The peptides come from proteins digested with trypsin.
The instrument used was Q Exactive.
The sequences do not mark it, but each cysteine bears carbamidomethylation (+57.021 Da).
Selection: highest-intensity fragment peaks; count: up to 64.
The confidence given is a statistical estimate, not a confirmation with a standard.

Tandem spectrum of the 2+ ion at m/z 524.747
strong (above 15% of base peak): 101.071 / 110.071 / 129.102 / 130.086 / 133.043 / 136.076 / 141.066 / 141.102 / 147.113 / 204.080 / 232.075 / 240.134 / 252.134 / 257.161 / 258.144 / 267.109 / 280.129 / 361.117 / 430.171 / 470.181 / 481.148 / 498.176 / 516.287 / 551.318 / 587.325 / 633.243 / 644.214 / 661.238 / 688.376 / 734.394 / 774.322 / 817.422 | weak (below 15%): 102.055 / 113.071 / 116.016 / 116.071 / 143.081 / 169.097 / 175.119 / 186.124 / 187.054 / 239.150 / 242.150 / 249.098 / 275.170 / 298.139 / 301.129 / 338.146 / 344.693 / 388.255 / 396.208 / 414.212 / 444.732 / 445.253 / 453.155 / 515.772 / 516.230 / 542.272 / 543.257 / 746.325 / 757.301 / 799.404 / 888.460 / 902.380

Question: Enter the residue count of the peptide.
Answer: 8 residues long.

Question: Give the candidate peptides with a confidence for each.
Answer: CAEHYLQK (0.99)

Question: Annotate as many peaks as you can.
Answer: 129.102: y1-H2O, 204.080: a2, 661.238: b5, 147.113: y1, 130.086: y1-NH3, 774.322: b6, 498.176: b4, 110.071: imm. H, 133.043: a1, 258.144: y2-NH3, 101.071: imm. Q, 136.076: imm. Y, 232.075: b2, 633.243: a5, 551.318: y4, 688.376: y5, 430.171: internal-EHY, 257.161: y2-H2O, 361.117: b3, 817.422: y6, 267.109: internal-EH, 470.181: a4, 275.170: y2, 301.129: internal-HY, 388.255: y3, 902.380: b7, 746.325: a6, 516.230: p-NH3 2+, 102.055: imm. E, 542.272: internal-HYLQ, 414.212: internal-HYL, 888.460: y7, 242.150: internal-LQ, 338.146: internal-AEH, 344.693: y5 2+, 249.098: internal-EH-H2O, 543.257: internal-EHYL, 799.404: y6-H2O, 444.732: y7 2+

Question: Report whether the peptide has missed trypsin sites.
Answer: Count: 0.

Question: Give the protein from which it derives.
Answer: Aspartokinase (yclM, A3KLD2), residues 55 to 62 (shared; other genes: 2).

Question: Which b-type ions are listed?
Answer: b2, b3, b4, b5, b6 and b7.